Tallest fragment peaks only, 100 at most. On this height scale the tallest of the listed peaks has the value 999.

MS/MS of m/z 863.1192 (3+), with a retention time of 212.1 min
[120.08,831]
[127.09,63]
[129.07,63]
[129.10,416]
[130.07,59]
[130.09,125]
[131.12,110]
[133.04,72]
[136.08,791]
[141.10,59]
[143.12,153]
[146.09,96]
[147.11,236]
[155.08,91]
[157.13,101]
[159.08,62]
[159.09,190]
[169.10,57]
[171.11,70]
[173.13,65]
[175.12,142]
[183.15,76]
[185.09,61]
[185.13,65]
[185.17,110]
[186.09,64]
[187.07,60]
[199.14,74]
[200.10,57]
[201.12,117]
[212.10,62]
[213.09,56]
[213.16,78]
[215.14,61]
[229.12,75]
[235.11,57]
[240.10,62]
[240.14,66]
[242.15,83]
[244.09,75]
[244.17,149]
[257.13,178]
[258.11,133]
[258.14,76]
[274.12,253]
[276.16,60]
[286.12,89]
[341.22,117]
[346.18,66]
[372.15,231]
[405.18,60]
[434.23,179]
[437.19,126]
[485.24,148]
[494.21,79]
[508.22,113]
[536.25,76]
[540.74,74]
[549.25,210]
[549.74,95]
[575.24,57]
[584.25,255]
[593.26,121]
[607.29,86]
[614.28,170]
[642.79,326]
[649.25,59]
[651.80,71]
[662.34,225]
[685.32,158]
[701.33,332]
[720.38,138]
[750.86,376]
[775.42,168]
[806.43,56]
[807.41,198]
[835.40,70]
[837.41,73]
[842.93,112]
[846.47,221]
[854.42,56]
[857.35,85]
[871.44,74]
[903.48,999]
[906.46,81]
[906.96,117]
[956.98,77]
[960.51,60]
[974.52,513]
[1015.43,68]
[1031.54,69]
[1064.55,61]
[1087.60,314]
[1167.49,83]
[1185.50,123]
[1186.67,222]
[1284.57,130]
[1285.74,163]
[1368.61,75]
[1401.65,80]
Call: [Carbamidomethyl]-AQDIEAGDGTTSVVVIAGALLDSAEK
ID confidence: very weak
Peaks accounted for: 129.07 = b1, 129.10 = y1-H2O, 130.09 = y1-NH3, 147.11 = y1, 200.10 = AGA internal, 240.10 = b2-NH3, 242.15 = IAG internal, 244.09 = AGD internal, 257.13 = b2, 258.11 = EAG internal, 258.14 = y2-H2O, 276.16 = y2, 341.22 = VIAG internal, 372.15 = b3, 434.23 = y4, 485.24 = b4, 549.25 = y5, 614.28 = b5, 662.34 = y6, 685.32 = b6, 775.42 = y7, 903.48 = y9, 974.52 = y10, 1015.43 = b10, 1087.60 = y11, 1185.50 = b12-H2O, 1186.67 = y12, 1284.57 = b13-H2O, 1285.74 = y13, 1401.65 = b14

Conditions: Sample species: Bombyx mori. The peptides result from digestion with trypsin. The peptide ions were fragmented by HCD; the mass spectrometer was Q Exactive HF.